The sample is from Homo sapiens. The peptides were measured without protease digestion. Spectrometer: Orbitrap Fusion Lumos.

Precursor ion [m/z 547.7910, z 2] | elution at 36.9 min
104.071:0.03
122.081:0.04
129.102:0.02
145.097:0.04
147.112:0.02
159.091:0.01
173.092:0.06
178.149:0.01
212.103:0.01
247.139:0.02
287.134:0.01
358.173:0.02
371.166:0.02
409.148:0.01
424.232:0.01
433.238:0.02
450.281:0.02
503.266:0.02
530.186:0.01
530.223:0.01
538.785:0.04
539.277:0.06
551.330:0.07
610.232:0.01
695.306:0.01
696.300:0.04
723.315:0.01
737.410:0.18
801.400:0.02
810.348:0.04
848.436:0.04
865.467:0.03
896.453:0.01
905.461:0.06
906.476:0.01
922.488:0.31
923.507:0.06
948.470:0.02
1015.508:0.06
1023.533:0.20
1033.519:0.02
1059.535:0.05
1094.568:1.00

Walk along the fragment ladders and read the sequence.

Charge 2+ and m/z 547.7910 put the neutral mass of the precursor at 1093.567 Da.

y series, C-terminal residue first, counted from water plus a proton (19.018):
y1 147.112: +128.094 = K
y3 450.281: +303.169 = a gap consistent with F + R
y4 551.330: +101.049 = T
y5 737.410: +186.080 = W
y6 865.467: +128.057 = Q
y7 922.488: +57.021 = G
y8 1023.533: +101.045 = T
MH+ - last y ion: 71.04 = A

b ions read from the N-terminal end; the starting point is a proton (1.007):
b2 173.092: +172.085 = a gap consistent with A + T
b4 358.173: +185.081 = a gap consistent with A + N, or G + Q
b ion 801.400: +443.227 = a gap, not read here
b ion 948.470: +147.070 = F
Mass difference, last b ion to MH+ minus H2O: 128.09 = K

b 801.400 plus y 450.281 differs from the neutral mass plus two protons by 156.10 = R

Record: peptide ATGQWTRFK, matched; mass 1093.567 Da, calculated.

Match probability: 99%
Identified fragments:
- 1094.57: parent
- 922.49: y7
- 1023.53: y8
- 737.41: y5
- 551.33: y4
- 173.09: b2
- 539.28: parent-17(2+)
- 905.46: y7-17
- 145.10: a2
- 538.79: parent-18(2+)
- 848.44: y6-17
- 865.47: y6
- 948.47: b8
- 450.28: y3
- 433.24: y6(2+)
- 358.17: b4
- 129.10: y1-18
- 503.27: y8-18(2+)
- 801.40: b7
- 147.11: y1
- 159.09: immonium W
- 212.10: b3-18
- 287.13: int TGQ
- 424.23: y6-18(2+)